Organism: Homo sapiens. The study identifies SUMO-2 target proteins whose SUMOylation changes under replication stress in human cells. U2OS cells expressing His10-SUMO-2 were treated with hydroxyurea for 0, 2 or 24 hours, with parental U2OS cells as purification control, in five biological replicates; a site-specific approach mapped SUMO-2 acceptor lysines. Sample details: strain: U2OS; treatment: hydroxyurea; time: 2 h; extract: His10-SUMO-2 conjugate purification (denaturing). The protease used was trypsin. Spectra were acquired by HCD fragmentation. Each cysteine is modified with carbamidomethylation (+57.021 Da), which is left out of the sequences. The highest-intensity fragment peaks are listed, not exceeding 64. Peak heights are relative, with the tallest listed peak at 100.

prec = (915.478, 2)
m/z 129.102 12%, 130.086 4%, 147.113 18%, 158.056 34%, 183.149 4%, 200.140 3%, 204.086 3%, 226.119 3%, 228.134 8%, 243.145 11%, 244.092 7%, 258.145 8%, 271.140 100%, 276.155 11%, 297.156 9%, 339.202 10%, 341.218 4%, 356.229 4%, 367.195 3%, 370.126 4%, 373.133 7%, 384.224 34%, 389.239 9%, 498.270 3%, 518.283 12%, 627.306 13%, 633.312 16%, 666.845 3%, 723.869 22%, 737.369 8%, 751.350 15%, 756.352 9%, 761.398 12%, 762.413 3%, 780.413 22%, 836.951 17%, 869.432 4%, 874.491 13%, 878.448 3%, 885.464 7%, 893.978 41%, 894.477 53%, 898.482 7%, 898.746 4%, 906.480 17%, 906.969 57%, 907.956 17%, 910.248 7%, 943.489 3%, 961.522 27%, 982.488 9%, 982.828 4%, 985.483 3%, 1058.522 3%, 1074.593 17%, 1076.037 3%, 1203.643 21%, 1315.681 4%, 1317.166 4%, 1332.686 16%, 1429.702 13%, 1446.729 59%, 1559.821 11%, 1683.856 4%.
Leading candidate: [+43.0058]-NLINEELSLKDELEK [99%]
Mods: carbamylation on the N-terminus; Molecular formula: C78H132N20O30; Bonds covered: 14 of 14; Species: Homo sapiens; Measured neutral mass: 1828.941 Da; Order taken from the database: none
Labelled peaks: 147.113 = y1, 276.155 = y2, 389.239 = y3, 518.283 = y4, 633.312 = y5, 761.398 = y6, 874.491 = y7, 961.522 = y8, 1074.593 = y9, 1203.643 = y10, 1332.686 = y11, 666.845 = y11^2, 1446.729 = y12, 723.869 = y12^2, 1559.821 = y13, 780.413 = y13^2, 836.951 = y14^2, 158.056 = b1, 271.140 = b2, 384.224 = b3, 498.270 = b4, 627.306 = b5, 756.352 = b6, 869.432 = b7, 1683.856 = b14, 129.102 = y1-H2O, 130.086 = y1-NH3, 258.145 = y2-H2O, 1315.681 = y11-NH3, 1429.702 = y12-NH3, 367.195 = b3-NH3, 243.145 = a2, 356.229 = a3, 906.480 = prec-H2O^2, 906.969 = prec-NH3^2, 200.140 = int(IN-CO), 228.134 = int(IN), 244.092 = int(NE), 341.218 = int(LIN), 373.133 = int(NEE)